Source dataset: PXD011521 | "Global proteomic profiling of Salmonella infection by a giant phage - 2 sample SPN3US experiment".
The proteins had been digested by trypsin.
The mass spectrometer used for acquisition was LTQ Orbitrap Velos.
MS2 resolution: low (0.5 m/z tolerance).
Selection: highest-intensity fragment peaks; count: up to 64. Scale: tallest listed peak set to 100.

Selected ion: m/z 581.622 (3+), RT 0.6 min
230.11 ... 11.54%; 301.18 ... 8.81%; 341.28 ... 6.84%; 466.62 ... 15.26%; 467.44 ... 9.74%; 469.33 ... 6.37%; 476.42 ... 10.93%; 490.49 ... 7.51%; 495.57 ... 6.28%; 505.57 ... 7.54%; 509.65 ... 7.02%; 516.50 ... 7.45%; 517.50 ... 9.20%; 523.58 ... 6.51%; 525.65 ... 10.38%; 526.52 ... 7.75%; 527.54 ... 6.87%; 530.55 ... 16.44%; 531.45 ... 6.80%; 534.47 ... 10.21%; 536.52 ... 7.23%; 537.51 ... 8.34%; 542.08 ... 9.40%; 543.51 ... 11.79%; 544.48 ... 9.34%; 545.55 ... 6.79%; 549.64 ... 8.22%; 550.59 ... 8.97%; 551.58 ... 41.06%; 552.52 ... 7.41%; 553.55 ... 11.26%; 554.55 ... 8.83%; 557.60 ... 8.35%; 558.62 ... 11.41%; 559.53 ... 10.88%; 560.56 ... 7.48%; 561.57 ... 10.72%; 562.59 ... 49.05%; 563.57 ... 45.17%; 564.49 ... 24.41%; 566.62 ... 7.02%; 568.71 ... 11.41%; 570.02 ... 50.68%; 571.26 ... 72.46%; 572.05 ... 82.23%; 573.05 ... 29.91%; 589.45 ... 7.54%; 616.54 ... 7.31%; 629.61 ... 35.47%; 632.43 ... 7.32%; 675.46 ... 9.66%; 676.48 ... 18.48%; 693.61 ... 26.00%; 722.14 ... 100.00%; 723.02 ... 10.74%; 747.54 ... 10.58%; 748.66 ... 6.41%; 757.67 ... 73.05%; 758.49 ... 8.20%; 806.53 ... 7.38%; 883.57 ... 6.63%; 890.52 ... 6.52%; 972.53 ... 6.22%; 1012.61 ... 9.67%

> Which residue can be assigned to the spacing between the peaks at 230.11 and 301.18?
For a gap of 71.07, the match is alanine (A), with residue mass 71.04.

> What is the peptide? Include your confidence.
DNAGQRPEQASLLSEK [near certain]

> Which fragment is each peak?
m/z 230.11: b2
m/z 301.18: b3
m/z 341.28: b4-NH3
m/z 469.33: b5-NH3
m/z 476.42: y4
m/z 505.57: y14 3+
m/z 534.47: b10 2+
m/z 551.58: y10 2+
m/z 589.45: y5
m/z 629.61: y11 2+
m/z 676.48: y6
m/z 693.61: y12 2+
m/z 722.14: y13 2+
m/z 747.54: y7
m/z 748.66: y7 isotope
m/z 757.67: y14 2+

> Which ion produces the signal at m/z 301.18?
The ion at m/z 301.18 is b3, corresponding to the first 3 residues (DNA), charge 1+.

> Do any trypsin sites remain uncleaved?
No site was missed.

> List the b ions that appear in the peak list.
b2, b3 and b10.

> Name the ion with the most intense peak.
At m/z 722.14 the ion is y13 2+, which denotes the last 13 residues (GQRPEQASLLSEK), charge 2+.